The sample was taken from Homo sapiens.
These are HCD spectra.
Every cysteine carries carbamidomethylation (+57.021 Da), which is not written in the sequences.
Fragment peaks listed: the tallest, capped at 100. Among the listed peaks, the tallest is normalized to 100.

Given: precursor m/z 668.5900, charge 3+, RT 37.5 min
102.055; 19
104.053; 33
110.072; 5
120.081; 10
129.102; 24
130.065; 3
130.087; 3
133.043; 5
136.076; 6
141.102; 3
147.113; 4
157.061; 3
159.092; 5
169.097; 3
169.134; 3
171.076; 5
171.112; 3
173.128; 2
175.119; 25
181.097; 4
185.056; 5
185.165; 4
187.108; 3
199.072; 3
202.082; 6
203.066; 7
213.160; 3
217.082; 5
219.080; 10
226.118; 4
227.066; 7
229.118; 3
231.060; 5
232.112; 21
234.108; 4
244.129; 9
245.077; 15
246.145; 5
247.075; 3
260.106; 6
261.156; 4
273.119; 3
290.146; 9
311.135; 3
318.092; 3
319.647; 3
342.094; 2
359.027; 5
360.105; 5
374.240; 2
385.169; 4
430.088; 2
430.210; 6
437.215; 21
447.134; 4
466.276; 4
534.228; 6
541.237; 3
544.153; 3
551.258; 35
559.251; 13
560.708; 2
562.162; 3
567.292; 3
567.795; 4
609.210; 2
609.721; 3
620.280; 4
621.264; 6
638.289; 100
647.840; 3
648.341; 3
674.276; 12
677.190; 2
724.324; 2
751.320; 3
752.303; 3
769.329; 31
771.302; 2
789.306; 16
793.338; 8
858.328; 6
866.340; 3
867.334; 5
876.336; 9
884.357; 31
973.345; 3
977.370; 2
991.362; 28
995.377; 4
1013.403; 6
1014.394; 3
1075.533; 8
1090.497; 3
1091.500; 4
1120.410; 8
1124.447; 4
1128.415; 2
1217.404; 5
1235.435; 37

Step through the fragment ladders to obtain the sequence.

For the precursor at m/z 668.5900 in charge state 3+, the neutral mass is 2002.748 Da.

y series (read from the C-terminus; start 19.018, water plus a proton):
y1 175.119: +156.101 = R
y2 290.146: +115.027 = D
y3 437.215: +147.069 = F
y4 551.258: +114.043 = N
y5 638.289: +87.031 = S
y6 769.329: +131.040 = M
y7 884.357: +115.028 = D
y8 1013.403: +129.046 = E
MH+ - last y ion: 990.35 = a stretch that the mass alone does not identify

In the b series, reading runs from the N-terminus and begins at a proton (1.007):
b2 244.129: +243.122 = a gap, perhaps D + K, or R + S
b3 430.210: +186.081 = W
b4 559.251: +129.041 = E
b5 674.276: +115.025 = D
b6 789.306: +115.030 = D
b7 876.336: +87.030 = S
b8 991.362: +115.026 = D
b9 1120.410: +129.048 = E
b10 1235.435: +115.025 = D

The steps fix [243.122]WEDDSDEDMSNFDR, where a mass stands for residues that they leave open.

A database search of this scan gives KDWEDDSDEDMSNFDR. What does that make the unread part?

243.122 = KD (calculated 243.122)
Calculated mass 2002.749 Da; observed 2002.748 Da.

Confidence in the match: secure, 99%
Fragment matches: imm(E) at 102.055 | imm(M) at 104.053 | imm(F) at 120.081 | imm(W) at 159.092 | y(1) at 175.119 | int(DS-H2O) at 185.056 | int(SN) at 202.082 | int(DS) at 203.066 | int(ED-CO) at 217.082 | int(MS) at 219.080 | b(2)-H2O at 226.118 | int(ED-H2O) at 227.066 | int(DD) at 231.060 | b(2) at 244.129 | int(ED) at 245.077 | int(DM) at 247.075 | y(2)-NH3 at 273.119 | y(2) at 290.146 | y(5)-NH3++ at 311.135 | int(DDS) at 318.092 | y(5)++ at 319.647 | int(EDD-H2O) at 342.094 | int(EDD) at 360.105 | y(6)++ at 385.169 | b(3) at 430.210 | y(3) at 437.215 | int(EDDS) at 447.134 | y(4)-NH3 at 534.228 | b(4)-H2O at 541.237 | y(4) at 551.258 | b(4) at 559.251 | b(9)++ at 560.708 | b(10)-H2O++ at 609.210 | y(5)-H2O at 620.280 | y(5)-NH3 at 621.264 | y(5) at 638.289 | b(5) at 674.276 | y(6)-H2O at 751.320 | y(6)-NH3 at 752.303 | y(6) at 769.329 | b(6)-H2O at 771.302 | b(6) at 789.306 | b(7)-H2O at 858.328 | y(7)-H2O at 866.340 | y(7)-NH3 at 867.334 | b(7) at 876.336 | y(7) at 884.357 | b(8)-H2O at 973.345 | b(8) at 991.362 | y(8) at 1013.403 | b(9) at 1120.410 | b(10) at 1235.435